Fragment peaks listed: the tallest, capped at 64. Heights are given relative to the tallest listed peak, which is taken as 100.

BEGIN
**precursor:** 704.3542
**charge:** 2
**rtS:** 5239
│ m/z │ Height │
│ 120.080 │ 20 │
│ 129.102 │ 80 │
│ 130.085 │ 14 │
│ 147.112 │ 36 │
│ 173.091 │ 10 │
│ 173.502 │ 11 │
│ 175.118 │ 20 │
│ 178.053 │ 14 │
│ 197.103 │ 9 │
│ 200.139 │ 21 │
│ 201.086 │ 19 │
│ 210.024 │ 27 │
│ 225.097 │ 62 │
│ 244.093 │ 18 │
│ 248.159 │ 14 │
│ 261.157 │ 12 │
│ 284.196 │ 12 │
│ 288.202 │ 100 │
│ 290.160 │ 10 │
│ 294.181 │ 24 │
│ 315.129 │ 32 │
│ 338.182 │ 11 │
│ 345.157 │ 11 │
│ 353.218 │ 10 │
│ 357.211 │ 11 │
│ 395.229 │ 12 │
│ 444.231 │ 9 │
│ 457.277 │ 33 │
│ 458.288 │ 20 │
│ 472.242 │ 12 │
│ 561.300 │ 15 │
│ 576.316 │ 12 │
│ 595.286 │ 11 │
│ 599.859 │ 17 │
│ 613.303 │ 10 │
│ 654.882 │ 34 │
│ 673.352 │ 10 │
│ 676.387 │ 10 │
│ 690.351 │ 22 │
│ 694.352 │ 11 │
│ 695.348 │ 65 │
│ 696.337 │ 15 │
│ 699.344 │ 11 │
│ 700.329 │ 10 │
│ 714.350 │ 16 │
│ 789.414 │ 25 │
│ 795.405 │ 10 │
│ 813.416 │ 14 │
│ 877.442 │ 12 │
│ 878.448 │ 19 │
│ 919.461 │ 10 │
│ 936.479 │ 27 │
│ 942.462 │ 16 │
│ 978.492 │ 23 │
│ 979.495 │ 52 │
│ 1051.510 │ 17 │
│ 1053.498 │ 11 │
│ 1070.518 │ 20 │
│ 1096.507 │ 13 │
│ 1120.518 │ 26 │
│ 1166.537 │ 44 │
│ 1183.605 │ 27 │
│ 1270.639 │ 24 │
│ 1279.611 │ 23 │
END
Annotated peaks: y1 +K = 147.112 | y2 +F = 294.181 | y3 +T = 395.229 | y5 +SM = 613.303 | y6 +T = 714.350 | y7 +V = 813.416 | y8 +E = 942.462 | y9 +Q = 1070.518 | y10 +L = 1183.605 | y11 +S = 1270.639 | b2 +HS = 225.097 | b3 +L = 338.182 | b5 +QE = 595.286 | b6 +V = 694.352 | b7 +T = 795.405 | y1-H2O = 129.102 | y1-NH3 = 130.085 | y6-H2O = 696.337 | y9-NH3 = 1053.498 | b10-H2O = 1096.507 | a2 = 197.103 | precursor-H2O^2 = 695.348 | imm(F) = 120.080
What it could be:
1) HSLQEVTSMTFK (99%)
Elemental formula: C61H98N16O20S; Share of listed intensity explained: 39%; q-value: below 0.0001; From protein: Phosphatidylinositol 3,4,5-trisphosphate 5-phosphatase 1 (Inpp5d, Q9ES52); Species: Mus musculus; Observed mass: 1406.694 Da

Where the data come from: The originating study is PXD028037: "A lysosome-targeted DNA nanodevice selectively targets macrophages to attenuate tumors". Derived from Mus musculus. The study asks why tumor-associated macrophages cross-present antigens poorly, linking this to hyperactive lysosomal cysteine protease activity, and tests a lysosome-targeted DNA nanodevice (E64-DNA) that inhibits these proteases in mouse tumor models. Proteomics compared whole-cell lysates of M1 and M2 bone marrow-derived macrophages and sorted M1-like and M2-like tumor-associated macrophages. Digestion: trypsin. MS instrument: Orbitrap Fusion Lumos | fragmentation: HCD.